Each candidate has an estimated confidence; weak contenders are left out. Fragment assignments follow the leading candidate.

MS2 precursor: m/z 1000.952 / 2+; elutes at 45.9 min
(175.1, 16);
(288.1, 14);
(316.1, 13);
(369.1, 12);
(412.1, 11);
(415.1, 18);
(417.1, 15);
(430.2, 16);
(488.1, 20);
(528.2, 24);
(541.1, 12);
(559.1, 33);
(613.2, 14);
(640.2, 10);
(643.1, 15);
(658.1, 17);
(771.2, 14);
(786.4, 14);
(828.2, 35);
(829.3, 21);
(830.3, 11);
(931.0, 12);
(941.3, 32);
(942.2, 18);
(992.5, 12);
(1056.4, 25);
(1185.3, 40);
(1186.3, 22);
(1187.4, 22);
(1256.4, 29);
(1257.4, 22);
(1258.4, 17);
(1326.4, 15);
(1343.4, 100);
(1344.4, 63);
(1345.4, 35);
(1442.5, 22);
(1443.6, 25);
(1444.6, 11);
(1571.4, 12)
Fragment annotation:
y1+ +R 175.1
y3+ +HC 415.1
y4+ +L 528.2
y5+ +D 643.1
y7+ +GA 771.2
y8+ +G 828.2
y9+ +L 941.3
y10+ +D 1056.4
y11+ +E 1185.3
y12+ +A 1256.4
y13+ +S 1343.4
y14+ +V 1442.5
y15+ +E 1571.4
y15++ 786.4
b5+ 430.2
b6+ +E 559.1
b7+ +V 658.1
y13-NH3+ 1326.4
b5-H2O+ 412.1
b6-H2O+ 541.1
b7-H2O+ 640.2
y8+ isotope 829.3
y9+ isotope 942.2
y11+ isotope 1186.3
y12+ isotope 1257.4
y13+ isotope 1344.4
y14+ isotope 1443.6
Candidate: AATGEEVSAEDLGGADLHCR [99%]
Chemical formula: C80H129N25O33S; Calculated mass: 1999.8905 Da; Explained intensity: 77%; Precursor neutral mass: 1999.889 Da

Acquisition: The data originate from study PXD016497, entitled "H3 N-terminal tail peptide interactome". Sample organism: Xenopus laevis. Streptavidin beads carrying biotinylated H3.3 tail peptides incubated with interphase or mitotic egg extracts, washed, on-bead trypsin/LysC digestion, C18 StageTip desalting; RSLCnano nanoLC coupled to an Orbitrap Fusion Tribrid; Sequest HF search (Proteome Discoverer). Enzyme: trypsin. MS2 fragmentation method: HCD. Fragment m/z values are accurate only to about 0.5.